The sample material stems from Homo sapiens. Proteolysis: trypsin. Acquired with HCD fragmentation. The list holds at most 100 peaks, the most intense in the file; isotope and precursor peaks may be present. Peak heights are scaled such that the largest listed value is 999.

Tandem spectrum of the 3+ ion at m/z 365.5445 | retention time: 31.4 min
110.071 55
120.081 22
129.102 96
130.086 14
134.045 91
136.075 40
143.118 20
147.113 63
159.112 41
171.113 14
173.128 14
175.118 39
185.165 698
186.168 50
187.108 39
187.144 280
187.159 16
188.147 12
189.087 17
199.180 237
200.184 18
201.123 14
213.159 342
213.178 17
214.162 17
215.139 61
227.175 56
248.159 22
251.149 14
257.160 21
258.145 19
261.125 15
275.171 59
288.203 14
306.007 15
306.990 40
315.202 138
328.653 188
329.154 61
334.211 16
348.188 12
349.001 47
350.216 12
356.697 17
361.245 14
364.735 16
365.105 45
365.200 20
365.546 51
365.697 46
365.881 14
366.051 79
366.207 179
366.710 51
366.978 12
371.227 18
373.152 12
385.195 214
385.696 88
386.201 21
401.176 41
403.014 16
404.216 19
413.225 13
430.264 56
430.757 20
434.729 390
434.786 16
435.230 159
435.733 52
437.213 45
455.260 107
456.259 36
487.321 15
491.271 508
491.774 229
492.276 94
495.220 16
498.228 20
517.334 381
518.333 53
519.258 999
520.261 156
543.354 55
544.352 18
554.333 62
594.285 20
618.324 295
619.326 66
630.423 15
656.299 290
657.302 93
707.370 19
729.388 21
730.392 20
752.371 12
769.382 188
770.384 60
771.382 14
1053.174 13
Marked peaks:
| m/z | ion |
|---|---|
| 147.113 | y1 |
| 275.171 | y2 |
| 404.216 | y3 |
| 656.299 | y5 |
| 328.653 | y5++ |
| 769.382 | y6 |
| 385.195 | y6++ |
| 434.729 | y7++ |
| 491.271 | y8++ |
| 227.175 | b2 |
| 129.102 | y1-H2O |
| 130.086 | y1-NH3 |
| 257.160 | y2-H2O |
| 258.145 | y2-NH3 |
| 386.201 | y3-H2O |
| 199.180 | a2 |
| 365.546 | precursor+++ |
| 350.216 | int VIH |
| 495.220 | int IHDE |
| 110.071 | imm(H) |
| 200.184 | a2 isotope |
| 329.154 | y5++ isotope |
| 365.881 | precursor+++ isotope |
| 385.696 | y6++ isotope |
| 435.230 | y7++ isotope |
| 435.733 | y7++ 2nd isotope |
| 491.774 | y8++ isotope |
| 492.276 | y8++ 2nd isotope |
| 657.302 | y5 isotope |
| 770.384 | y6 isotope |
| 771.382 | y6 2nd isotope |
Candidates, best first: {"ILVIHDEQK": 0.99}
Intensity explained: 39%
From protein: A disintegrin and metalloproteinase with thrombospondin motifs 1 (ADAMTS1, Q9UHI8)
Location: 309-317
Neutral mass: 1093.612 Da